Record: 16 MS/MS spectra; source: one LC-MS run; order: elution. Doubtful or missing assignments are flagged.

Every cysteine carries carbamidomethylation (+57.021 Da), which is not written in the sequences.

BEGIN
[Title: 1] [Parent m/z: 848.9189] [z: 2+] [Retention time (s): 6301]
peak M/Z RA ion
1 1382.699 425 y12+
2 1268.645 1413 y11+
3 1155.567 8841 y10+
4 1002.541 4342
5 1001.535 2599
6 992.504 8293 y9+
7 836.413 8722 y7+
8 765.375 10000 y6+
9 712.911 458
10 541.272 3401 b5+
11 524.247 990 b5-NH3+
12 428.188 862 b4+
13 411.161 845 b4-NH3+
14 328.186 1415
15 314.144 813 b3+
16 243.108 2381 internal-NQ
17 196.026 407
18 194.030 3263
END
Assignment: ANQNLYGVAPYQETK selected as M+1
Estimated confidence: 90%
Theoretical neutral mass: 1694.8264 Da; Explained intensity: 79%

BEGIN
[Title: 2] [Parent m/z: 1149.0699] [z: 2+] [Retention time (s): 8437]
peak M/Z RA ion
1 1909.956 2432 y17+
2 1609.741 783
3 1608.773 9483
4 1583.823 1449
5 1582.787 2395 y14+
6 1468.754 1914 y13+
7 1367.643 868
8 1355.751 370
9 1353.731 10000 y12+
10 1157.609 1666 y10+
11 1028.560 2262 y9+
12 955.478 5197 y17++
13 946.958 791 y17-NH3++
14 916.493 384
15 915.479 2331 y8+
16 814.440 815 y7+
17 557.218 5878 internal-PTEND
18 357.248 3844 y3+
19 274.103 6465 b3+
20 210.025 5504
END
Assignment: TGDLPTENDPVELTNQNTPLK selected as M+1
Estimated confidence: 99%
Theoretical neutral mass: 2295.1230 Da; Explained intensity: 71%

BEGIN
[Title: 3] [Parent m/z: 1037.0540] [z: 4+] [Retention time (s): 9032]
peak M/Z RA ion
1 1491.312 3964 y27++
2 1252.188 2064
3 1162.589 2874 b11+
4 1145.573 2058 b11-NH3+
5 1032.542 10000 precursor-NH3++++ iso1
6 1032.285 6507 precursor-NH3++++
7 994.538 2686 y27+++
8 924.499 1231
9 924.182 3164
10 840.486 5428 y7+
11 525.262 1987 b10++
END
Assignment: QQAHQLSQAGLPDPAVLEVKEPQKPAVNDDVPVLQQQK selected as M+2
Estimated confidence: 55%

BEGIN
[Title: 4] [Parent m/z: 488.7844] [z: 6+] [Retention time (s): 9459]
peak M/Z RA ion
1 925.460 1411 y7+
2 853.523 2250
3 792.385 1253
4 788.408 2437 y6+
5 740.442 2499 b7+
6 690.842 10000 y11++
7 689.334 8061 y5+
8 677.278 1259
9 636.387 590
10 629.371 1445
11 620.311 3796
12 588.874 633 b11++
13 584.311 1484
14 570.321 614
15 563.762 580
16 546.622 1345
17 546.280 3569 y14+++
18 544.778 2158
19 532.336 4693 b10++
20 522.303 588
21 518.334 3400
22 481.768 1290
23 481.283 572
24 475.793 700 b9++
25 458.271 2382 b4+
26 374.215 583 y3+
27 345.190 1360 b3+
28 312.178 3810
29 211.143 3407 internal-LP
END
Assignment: STRLPGKPLLLIAGKPMVQHVWEQAR selected as M+2
Estimated confidence: 90%
Theoretical neutral mass: 2924.6535 Da; Explained intensity: 61%

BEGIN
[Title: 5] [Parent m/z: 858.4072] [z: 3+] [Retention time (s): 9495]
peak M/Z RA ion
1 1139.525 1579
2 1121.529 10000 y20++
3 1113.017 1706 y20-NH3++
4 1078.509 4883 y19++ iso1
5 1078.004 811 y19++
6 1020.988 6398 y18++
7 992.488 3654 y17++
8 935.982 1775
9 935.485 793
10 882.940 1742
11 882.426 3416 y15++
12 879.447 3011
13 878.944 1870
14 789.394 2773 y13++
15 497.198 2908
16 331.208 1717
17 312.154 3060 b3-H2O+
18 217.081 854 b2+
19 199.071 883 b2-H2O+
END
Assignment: ESISNGGYADGSLDKFYTRFESK selected as M+2
Estimated confidence: 90%
Theoretical neutral mass: 2570.1925 Da; Explained intensity: 71%

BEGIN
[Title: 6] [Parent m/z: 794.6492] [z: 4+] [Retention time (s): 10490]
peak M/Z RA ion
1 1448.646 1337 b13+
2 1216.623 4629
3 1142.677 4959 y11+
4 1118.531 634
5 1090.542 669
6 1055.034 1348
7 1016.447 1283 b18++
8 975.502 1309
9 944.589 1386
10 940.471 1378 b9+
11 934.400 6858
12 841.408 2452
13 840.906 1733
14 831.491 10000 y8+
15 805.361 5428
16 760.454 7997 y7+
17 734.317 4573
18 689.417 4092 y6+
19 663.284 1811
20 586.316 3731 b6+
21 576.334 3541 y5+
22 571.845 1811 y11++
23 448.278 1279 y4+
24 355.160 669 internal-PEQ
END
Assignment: AKASDLPEQFSCNPQQTEPTIAALQTSLK selected as M+2
Estimated confidence: 85%
Theoretical neutral mass: 3172.5710 Da; Explained intensity: 56%

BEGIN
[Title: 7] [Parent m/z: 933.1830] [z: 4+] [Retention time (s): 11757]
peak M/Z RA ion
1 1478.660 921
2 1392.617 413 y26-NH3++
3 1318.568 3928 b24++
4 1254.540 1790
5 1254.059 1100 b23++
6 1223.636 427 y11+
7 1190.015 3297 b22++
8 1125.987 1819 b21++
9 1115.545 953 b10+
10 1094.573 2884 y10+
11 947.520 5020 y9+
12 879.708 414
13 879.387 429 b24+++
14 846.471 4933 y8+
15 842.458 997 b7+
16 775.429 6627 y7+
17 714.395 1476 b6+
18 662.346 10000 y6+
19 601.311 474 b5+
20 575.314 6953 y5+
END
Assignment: MRELALQSAN[Deamidated]GSNSDDDRASMQQEFTALSGELTR
Estimated confidence: 75%

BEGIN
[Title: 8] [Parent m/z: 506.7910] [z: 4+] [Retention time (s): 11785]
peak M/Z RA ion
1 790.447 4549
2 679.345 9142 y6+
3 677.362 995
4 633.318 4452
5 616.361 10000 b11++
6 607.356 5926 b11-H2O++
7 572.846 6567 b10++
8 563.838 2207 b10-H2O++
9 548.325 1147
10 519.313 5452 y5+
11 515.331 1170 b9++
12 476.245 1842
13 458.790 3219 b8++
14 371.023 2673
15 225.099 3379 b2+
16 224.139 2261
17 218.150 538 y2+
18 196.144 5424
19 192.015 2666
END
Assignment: HSVLLRPLLDSLCSTLAK selected as M+1
Estimated confidence: 90%
Theoretical neutral mass: 2022.1296 Da; Explained intensity: 65%

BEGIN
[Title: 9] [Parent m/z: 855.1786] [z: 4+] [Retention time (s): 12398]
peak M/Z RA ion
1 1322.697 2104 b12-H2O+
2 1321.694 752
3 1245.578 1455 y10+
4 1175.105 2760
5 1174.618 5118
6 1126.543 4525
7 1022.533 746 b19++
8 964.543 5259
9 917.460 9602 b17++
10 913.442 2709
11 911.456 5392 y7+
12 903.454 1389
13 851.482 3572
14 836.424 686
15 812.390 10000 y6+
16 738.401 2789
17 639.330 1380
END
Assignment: ETGVKPQIIVCDHADGLPLQGNYVFEDFVR selected as M+1
Estimated confidence: 60%

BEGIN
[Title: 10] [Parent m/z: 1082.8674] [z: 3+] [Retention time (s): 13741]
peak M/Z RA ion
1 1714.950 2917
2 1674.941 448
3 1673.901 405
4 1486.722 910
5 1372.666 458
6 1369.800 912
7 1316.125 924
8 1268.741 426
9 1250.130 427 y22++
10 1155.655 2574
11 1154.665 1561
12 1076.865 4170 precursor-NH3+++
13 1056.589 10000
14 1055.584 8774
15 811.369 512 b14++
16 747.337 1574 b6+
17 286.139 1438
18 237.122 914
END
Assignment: QRFEADARQEAFGDLVQASFYEAIVEQK selected as M+1
Estimated confidence: 50%

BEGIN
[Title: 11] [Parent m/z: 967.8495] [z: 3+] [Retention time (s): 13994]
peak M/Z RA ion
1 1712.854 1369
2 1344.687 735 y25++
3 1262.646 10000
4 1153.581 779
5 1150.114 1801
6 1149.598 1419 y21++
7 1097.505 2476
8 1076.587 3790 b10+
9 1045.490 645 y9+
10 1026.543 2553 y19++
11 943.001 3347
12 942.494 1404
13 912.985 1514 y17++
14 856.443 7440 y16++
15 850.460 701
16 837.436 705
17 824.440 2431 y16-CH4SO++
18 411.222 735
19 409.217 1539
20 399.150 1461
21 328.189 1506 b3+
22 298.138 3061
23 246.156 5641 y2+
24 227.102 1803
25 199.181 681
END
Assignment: IVDFGAFVNILPGKDGLVHISM[Oxidation]LSDAR selected as M+1
Estimated confidence: 90%
Theoretical neutral mass: 2899.5266 Da; Explained intensity: 46%

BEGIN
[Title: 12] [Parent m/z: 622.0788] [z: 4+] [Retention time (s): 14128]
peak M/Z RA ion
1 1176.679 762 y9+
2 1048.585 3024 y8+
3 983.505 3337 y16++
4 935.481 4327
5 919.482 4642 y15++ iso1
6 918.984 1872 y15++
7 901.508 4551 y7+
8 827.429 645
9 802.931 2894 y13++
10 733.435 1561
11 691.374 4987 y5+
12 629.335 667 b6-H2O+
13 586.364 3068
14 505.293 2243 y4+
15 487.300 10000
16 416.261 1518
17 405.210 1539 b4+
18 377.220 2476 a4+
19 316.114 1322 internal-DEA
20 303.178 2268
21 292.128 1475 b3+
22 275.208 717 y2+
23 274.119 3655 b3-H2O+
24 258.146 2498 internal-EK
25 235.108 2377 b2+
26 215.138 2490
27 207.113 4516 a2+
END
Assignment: FSGLIETMDEAIKFPIWTEKK selected as M+2
Estimated confidence: 99%
Theoretical neutral mass: 2482.2818 Da; Explained intensity: 66%

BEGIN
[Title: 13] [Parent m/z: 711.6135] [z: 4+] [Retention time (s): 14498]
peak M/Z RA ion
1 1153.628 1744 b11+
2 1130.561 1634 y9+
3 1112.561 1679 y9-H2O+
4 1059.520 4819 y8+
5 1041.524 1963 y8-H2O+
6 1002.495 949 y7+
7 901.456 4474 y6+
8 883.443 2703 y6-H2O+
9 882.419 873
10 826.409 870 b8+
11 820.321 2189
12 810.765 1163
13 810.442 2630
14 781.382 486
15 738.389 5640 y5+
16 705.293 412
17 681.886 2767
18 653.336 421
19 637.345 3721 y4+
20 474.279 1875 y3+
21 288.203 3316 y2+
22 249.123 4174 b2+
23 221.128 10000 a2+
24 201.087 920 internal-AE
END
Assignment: TFAQLAGHTLLQETAEAGTYTYWLR selected as M+2
Estimated confidence: 90%
Theoretical neutral mass: 2840.4133 Da; Explained intensity: 82%

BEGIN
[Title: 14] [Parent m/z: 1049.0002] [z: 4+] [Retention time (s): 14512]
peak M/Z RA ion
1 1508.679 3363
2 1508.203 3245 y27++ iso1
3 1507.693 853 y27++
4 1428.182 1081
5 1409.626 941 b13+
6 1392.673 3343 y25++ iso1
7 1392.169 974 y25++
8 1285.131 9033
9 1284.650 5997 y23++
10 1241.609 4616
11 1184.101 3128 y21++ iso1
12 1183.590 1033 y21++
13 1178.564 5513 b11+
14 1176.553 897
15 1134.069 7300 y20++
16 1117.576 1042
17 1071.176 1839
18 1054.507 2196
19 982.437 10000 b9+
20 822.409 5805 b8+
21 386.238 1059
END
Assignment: SANLEHAVCPVCASQSDVAEDEANKLSAAIHWLNDELK selected as M+1
Estimated confidence: 40%
Alternative assignments: SANLEHAVCPVCASQSDVAEDEAN[Deamidated]KLSAAIHWLNDELK (10%); SANLEHAVCPVCASQSDVAEDEANKLSAAIHWLN[Deamidated]DELK (5%)

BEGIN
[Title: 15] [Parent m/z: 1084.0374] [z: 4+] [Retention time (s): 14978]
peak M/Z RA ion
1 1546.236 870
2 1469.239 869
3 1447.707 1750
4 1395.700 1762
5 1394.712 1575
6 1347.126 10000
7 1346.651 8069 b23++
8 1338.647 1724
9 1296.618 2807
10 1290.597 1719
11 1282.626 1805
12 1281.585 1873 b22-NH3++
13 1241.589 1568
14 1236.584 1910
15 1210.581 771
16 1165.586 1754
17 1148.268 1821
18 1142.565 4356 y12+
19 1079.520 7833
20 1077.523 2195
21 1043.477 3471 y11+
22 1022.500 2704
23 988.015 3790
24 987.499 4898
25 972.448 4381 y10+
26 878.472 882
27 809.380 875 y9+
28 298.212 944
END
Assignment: NVLDFGLNVQPDKFTFEDTHCTIPTSLVVAYAM[Oxidation]AAASSGK selected as M+2
Estimated confidence: 30%
Alternative assignments: NVLDFGLN[Deamidated]VQPDKFTFEDTHCTIPTSLVVAYAM[Oxidation]AAASSGK selected as M+1 (15%); N[Deamidated]VLDFGLNVQPDKFTFEDTHCTIPTSLVVAYAM[Oxidation]AAASSGK selected as M+1 (10%)

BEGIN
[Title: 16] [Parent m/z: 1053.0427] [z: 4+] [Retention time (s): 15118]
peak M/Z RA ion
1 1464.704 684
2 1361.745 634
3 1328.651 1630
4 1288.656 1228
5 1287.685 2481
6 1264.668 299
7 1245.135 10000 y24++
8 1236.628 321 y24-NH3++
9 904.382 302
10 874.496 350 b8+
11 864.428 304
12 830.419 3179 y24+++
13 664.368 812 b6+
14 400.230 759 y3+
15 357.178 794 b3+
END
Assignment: IDQPPLPLPFLEEEVPGGGLTLTSEANGQHVELWAAPQR selected as M+3
Estimated confidence: 60%

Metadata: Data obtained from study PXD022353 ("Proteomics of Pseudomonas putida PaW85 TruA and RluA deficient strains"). Organism(s): Pseudomonas putida KT2440. The protease here was trypsin. The experiment used LTQ Orbitrap XL as its mass spectrometer.